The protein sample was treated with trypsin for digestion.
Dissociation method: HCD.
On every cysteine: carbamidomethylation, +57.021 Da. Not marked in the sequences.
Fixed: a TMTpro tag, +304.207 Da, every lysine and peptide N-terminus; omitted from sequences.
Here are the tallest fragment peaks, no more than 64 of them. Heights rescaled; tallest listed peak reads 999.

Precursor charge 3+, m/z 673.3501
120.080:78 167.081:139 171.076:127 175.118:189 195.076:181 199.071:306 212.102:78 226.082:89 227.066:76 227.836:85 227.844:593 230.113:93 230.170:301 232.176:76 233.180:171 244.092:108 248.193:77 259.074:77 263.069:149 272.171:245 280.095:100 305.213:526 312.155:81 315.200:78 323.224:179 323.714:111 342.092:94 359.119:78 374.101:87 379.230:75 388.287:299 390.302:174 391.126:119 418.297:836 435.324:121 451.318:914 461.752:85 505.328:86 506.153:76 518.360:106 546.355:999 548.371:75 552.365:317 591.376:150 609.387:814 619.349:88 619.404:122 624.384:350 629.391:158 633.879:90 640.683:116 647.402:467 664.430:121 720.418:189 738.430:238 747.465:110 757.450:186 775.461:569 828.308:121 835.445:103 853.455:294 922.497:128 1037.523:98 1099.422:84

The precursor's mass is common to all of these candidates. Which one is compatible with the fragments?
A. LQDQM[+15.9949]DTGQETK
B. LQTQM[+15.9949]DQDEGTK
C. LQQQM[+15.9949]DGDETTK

The answer is B.

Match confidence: 0.99
Assignments: QT-H2O internal = 212.102; QT internal = 230.113; DQ internal = 244.092; M[+15.9949]D internal = 263.069; cleaved tag = 305.213; DQD internal = 359.119; a1 = 390.302; QM[+15.9949]D internal = 391.126; b1 = 418.297; y1 = 451.318; M[+15.9949]DQD internal = 506.153; a2 = 518.360; b2 = 546.355; y2 = 552.365; y3-H2O = 591.376; y3 = 609.387; a3 = 619.404; b3-H2O = 629.391; b3 = 647.402; y4-H2O = 720.418; y4 = 738.430; a4 = 747.465; b4-H2O = 757.450; b4 = 775.461; y5-H2O = 835.445; y5 = 853.455; b5 = 922.497; b6 = 1037.523